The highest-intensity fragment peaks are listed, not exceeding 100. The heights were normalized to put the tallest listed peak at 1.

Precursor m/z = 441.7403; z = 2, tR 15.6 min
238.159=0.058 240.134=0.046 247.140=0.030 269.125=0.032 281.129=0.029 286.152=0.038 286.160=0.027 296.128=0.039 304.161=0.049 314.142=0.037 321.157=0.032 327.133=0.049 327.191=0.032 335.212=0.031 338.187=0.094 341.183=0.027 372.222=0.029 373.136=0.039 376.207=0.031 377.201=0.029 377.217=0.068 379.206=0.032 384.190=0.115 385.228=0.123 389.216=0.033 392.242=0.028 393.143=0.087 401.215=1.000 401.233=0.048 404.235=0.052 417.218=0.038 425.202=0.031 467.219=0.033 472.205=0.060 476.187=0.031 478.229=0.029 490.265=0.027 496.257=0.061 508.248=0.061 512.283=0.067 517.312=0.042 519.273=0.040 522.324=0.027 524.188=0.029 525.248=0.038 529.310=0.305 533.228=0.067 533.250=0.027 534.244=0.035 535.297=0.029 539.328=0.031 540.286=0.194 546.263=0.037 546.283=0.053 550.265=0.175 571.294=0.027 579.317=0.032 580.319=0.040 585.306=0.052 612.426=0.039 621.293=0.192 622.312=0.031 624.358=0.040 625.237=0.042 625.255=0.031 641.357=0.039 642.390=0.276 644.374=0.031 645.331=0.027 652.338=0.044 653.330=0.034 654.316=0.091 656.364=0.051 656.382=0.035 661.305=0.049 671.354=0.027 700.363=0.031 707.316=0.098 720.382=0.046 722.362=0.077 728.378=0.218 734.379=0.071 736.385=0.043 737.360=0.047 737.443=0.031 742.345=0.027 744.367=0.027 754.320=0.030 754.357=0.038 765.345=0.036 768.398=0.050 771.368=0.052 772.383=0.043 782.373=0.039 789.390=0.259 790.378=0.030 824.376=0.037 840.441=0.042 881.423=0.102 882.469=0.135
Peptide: (-17.03)-QELKPER
Probability correct: 0.95
Calculated mass: 881.4607 Da | Cleavages seen: 4 of 6 | From protein: Spectrin beta chain, non-erythrocytic 4 (SPTBN4, Q9H254) | Location: 2181-2187 | Protein's organism: Homo sapiens | Observed mass: 881.466 Da | Order taken from the database: Q1-E2, E6-R7
Ions assigned:
y(2)-H2O	286.152
y(2)	304.161
y(6)-H2O^2+	377.217
y(3)-NH3	384.190
y(3)	401.215
y(4)-NH3	512.283
y(4)	529.310
b(5)	579.317
y(5)	642.390
prec	882.469

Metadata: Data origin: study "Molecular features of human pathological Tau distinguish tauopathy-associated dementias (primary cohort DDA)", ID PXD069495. The material is from Homo sapiens. The sample: material: cerebral cortex; clinical group: chronic traumatic encephalopathy; extract: sarkosyl-insoluble fraction. Proteins were cut into peptides with trypsin. The instrument was timsTOF Pro.